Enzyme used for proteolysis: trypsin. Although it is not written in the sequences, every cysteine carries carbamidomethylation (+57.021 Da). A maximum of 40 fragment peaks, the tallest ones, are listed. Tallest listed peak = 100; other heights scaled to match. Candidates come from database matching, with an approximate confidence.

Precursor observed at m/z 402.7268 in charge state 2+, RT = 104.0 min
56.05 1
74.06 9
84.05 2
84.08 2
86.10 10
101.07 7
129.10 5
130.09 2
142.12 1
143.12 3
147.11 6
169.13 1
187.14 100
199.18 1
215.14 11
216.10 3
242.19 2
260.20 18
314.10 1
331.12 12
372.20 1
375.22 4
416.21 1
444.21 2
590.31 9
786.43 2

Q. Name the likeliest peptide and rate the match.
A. TLSQDLK - 95%

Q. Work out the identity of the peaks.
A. 74.06 (a1); 84.05 (Imm-Q-NH3); 84.08 (Imm-K-NH3); 86.10 (Imm-L/I); 101.07 (Imm-Q); 129.10 (y1-H2O); 130.09 (y1-NH3); 147.11 (y1); 187.14 (a2); 215.14 (b2); 216.10 (internal-SQ); 242.19 (y2-H2O); 260.20 (y2); 331.12 (internal-SQD); 375.22 (y3); 444.21 (internal-LSQD); 590.31 (y5)